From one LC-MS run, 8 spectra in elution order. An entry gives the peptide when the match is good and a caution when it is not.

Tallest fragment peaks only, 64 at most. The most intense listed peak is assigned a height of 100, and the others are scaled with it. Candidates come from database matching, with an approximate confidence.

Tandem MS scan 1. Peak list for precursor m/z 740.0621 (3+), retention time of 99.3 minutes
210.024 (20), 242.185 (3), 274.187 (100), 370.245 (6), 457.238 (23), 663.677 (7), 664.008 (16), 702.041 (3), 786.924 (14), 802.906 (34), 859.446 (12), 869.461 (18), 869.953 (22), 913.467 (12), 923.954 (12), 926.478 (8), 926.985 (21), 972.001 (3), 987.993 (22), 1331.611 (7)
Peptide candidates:
1) IKQEIGTAYPGGEVREVDVR with an M+2 precursor (90%)
Ion assignments: 274.187 is y2, 802.906 is y15²⁺, 987.993 is y18²⁺, 859.446 is y16²⁺, 923.954 is y17²⁺, 370.245 is b3, 972.001 is b18²⁺, 242.185 is b2

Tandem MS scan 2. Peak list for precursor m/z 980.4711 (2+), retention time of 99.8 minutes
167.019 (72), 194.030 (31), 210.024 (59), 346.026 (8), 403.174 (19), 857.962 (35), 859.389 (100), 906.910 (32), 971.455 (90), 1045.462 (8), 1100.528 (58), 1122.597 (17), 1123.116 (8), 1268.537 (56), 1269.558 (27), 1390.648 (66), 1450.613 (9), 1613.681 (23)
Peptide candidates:
1) RMDEVIDGEYQNYKAK with an M+1 precursor (90%)
Ion assignments: 859.389 is b7, 971.455 is prec-NH3²⁺, 1100.528 is y9, 906.910 is b15²⁺, 1613.681 is b13, 403.174 is b3, 1450.613 is b12, 1045.462 is b9

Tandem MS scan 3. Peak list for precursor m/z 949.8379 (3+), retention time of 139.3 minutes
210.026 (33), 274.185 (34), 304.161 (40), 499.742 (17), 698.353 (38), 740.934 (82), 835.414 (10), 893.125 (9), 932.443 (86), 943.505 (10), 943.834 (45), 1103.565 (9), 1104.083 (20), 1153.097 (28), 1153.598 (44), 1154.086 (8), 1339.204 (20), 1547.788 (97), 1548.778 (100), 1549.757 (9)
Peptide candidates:
1) VASGNLVTARPIGVLEGVDYHHTGEVR with an M+1 precursor (60%)
Ion assignments: 1153.598 is y21²⁺ 13C, 698.353 is y6, 274.185 is y2, 1153.097 is y21²⁺, 499.742 is y8²⁺, 835.414 is y7, 1103.565 is y20²⁺

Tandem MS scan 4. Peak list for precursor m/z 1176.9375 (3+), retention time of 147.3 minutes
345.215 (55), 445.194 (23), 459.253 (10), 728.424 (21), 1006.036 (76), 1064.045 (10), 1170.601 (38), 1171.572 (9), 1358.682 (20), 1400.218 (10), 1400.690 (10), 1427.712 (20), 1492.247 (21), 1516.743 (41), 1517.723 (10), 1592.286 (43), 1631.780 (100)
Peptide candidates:
1) GKLFVEHGQEIYN[Deamidated]GQIVGQNSRDNDLGVNPTK with an M+1 precursor (35%)
2) GKLFVEHGQEIYNGQIVGQNSRDNDLGVNPTK with an M+2 precursor (20%)
Deamidation and a 13C precursor both add about 1 Da.
Ion assignments (best match): 1631.780 is b30-H2O²⁺, 345.215 is y3, 1592.286 is b29²⁺, 1516.743 is b13, 1170.601 is prec-H2O³⁺, 1492.247 is y27²⁺, 728.424 is y7, 1427.712 is y26²⁺, 1400.690 is b25²⁺, 1064.045 is y20²⁺, 459.253 is y4

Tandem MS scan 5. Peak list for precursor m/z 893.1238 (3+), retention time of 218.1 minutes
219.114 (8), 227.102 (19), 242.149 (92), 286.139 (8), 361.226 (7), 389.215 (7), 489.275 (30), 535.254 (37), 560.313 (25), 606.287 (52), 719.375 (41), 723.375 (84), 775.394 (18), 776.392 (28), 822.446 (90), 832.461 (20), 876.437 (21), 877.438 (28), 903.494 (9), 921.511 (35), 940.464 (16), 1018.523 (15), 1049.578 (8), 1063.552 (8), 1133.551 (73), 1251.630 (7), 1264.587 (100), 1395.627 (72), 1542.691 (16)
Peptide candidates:
1) GIDIAGDLGQPVFAASDGAVVYAGSGLR with an M+1 precursor (90%)
Ion assignments: 242.149 is int(IAG), 822.446 is y8, 723.375 is y7, 921.511 is y9, 489.275 is y5, 560.313 is y6, 940.464 is b10, 903.494 is y9-H2O, 1049.578 is y11, 286.139 is b3, 389.215 is int(VFAA), 1251.630 is y13

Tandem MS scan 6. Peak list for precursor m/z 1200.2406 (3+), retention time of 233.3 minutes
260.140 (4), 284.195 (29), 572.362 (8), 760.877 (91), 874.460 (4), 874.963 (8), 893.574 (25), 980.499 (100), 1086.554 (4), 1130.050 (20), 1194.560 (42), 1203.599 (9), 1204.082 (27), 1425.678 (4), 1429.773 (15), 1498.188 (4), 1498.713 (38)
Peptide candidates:
1) TWESVEQNAFFSPDPDKVPELEAYMDQLRR with an M+1 precursor (70%)
2) TWESVEQN[Deamidated]AFFSPDPDKVPELEAYMDQLRR (10%)
Deamidation and a 13C precursor both add about 1 Da.
Ion assignments (best match): 980.499 is y16²⁺, 760.877 is y12²⁺, 1130.050 is y19²⁺, 1203.599 is y20²⁺, 572.362 is y4, 874.963 is y14²⁺ 13C, 260.140 is a2, 874.460 is y14²⁺, 1498.188 is y25²⁺, 1086.554 is y18²⁺

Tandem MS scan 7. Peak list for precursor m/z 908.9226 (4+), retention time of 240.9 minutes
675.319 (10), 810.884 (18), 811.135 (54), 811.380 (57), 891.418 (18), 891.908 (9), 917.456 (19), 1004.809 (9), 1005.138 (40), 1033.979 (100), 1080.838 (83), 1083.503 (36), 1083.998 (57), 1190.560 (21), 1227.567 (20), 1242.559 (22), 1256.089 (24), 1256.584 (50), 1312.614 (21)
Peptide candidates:
1) FGWPMGPAYLMDVVGIDTGHHGRDVMAEGFPDR with an M+2 precursor (90%)
Ion assignments: 1033.979 is y19²⁺, 1080.838 is y30³⁺, 811.380 is y30⁴⁺ 13C2, 1083.998 is y20²⁺ 13C, 811.135 is y30⁴⁺ 13C, 1256.584 is y23²⁺ 13C, 1005.138 is y28³⁺ 13C, 1083.503 is y20²⁺, 1256.089 is y23²⁺, 1190.560 is y22²⁺, 1312.614 is y24²⁺, 891.418 is y16²⁺, 810.884 is y30⁴⁺, 675.319 is y12²⁺, 1004.809 is y28³⁺

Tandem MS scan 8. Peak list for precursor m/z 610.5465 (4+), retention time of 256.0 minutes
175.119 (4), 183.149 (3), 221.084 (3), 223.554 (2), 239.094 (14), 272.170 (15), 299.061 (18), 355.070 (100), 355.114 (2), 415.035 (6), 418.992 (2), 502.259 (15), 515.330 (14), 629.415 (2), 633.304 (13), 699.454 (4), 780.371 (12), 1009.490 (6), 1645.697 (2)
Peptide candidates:
1) HM[Oxidation]GDKDLLLTWFGQFMTEPR with an M+1 precursor (90%)
Ion assignments: 272.170 is y2, 502.259 is y4, 633.304 is y5, 780.371 is y6, 175.119 is y1

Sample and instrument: The material is from Pseudomonas putida KT2440. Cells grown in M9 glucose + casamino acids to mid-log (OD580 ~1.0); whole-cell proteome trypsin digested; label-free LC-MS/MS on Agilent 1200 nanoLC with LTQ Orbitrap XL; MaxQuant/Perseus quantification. Sample details: strain: PaW85 (KT2440 isogenic); material: whole cells; genotype: rluA deletion; medium: M9 glucose + casamino acids; time: mid-log phase. Proteolysis was carried out with trypsin. Mass spectrometer used: LTQ Orbitrap XL.